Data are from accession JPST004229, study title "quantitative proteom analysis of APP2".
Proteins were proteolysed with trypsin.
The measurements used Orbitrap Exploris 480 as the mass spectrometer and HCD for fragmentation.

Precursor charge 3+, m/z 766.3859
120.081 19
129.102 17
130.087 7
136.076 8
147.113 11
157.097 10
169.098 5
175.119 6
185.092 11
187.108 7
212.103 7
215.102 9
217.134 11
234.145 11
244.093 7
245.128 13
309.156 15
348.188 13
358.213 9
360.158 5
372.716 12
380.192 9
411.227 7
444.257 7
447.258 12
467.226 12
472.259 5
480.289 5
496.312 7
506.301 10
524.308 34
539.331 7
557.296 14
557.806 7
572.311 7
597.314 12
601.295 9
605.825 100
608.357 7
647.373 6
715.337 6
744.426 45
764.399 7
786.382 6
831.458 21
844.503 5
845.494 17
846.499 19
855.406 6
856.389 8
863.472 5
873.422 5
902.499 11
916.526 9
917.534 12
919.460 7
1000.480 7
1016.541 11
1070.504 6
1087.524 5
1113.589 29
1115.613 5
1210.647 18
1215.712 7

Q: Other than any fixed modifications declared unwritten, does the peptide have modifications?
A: No, there is none to report.

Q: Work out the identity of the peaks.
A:
* 147.113 = y1 +K
* 234.145 = y2 +S
* 348.188 = y3 +N
* 447.258 = y4 +V
* 647.373 = y6 +SI
* 744.426 = y7 +P
* 372.716 = y7²⁺
* 831.458 = y8 +S
* 902.499 = y9 +A
* 1016.541 = y10 +N
* 1113.589 = y11 +P
* 557.296 = y11²⁺
* 1210.647 = y12 +P
* 605.825 = y12²⁺
* 215.102 = b2 +VD
* 572.311 = b5 +PFL
* 1000.480 = b9
* 129.102 = y1-H2O
* 130.087 = y1-NH3
* 597.314 = y12-NH3²⁺
* 187.108 = a2
* 157.097 = SP-CO internal
* 185.092 = SP internal
* 212.103 = PN internal
* 217.134 = PF-CO internal
* 244.093 = NE internal
* 245.128 = PF internal
* 309.156 = PPN internal
* 358.213 = PFL internal
* 360.158 = DPF internal
* 380.192 = PPNA internal
* 467.226 = PPNAS internal
* 472.259 = PFLN internal
* 601.295 = PFLNE internal
* 715.337 = PFLNEN internal
* 120.081 = F immonium

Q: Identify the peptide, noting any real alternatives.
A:
1. VDPFLNENASPPNASPSIVNSK | 99%

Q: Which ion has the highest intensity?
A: The m/z 605.825 peak is y12²⁺, meaning the last 12 residues (PPNASPSIVNSK), charge 2+.

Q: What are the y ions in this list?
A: y1, y2, y3, y4, y6, y7, y8, y9, y10, y11 and y12.

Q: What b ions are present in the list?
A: b2, b5 and b9.

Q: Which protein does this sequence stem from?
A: Glycerate dehydrogenase HPR, peroxisomal (HPR, Q9C9W5), residues 356 to 377 (other genes whose proteins hold it: 2).